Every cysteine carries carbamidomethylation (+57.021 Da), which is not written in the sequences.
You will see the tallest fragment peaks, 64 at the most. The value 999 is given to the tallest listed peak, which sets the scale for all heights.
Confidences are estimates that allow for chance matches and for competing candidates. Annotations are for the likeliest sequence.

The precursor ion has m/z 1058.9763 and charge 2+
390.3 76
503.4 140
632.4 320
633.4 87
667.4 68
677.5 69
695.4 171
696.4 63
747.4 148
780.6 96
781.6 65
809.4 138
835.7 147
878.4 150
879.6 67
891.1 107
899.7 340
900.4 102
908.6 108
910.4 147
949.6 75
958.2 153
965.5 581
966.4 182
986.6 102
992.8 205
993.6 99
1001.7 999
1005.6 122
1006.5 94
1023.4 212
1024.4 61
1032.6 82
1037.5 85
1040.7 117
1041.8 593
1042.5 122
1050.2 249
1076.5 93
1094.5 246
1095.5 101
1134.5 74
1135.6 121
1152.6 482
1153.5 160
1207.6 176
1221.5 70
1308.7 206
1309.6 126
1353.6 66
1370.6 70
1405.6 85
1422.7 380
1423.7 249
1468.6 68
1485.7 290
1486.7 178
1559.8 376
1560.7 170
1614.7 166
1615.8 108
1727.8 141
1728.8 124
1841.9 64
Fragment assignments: 390.3 is y3 | 503.4 is y4 | 632.4 is y5 | 633.4 is y5 isotope | 667.4 is a6 | 695.4 is b6 | 696.4 is b6 isotope | 747.4 is y6 | 780.6 is y13++ | 809.4 is b7 | 878.4 is y7 | 879.6 is y7 isotope | 908.6 is y15++ | 910.4 is b8 | 958.2 is y16++ | 965.5 is y8 | 966.4 is y8 isotope | 1001.7 is y17++ | 1005.6 is b9-H2O | 1006.5 is b9-H2O isotope | 1023.4 is b9 | 1024.4 is b9 isotope | 1050.2 is precursor-H2O++ | 1076.5 is y9-H2O | 1094.5 is y9 | 1095.5 is y9 isotope | 1134.5 is b10-H2O | 1135.6 is b10-NH3 | 1152.6 is b10 | 1153.5 is b10 isotope | 1207.6 is y10 | 1221.5 is b11-H2O | 1308.7 is y11 | 1309.6 is y11 isotope | 1353.6 is b12-NH3 | 1370.6 is b12 | 1405.6 is y12-NH3 | 1422.7 is y12 | 1423.7 is y12 isotope | 1468.6 is b13-NH3 | 1485.7 is b13 | 1486.7 is b13 isotope | 1559.8 is y13 | 1560.7 is y13 isotope | 1614.7 is b14 | 1615.8 is b14 isotope | 1727.8 is b15 | 1728.8 is b15 isotope | 1841.9 is b16
Ranked matches:
* DSVQQHNTLESMDELNEK (confident)
Modifications: none
Formula: C85H137N25O36S
Mass error: +0.1 ppm
Intensity explained: 79%
Bond coverage: 15 of 17
Measured neutral mass: 2115.938 Da

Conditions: Derived from Magallana gigas. The sample: material: gill mitochondria; extract: phosphoprotein-enriched mitochondrial proteins. The digesting enzyme was trypsin. Fragment masses are of low resolution, good to about 0.5 m/z.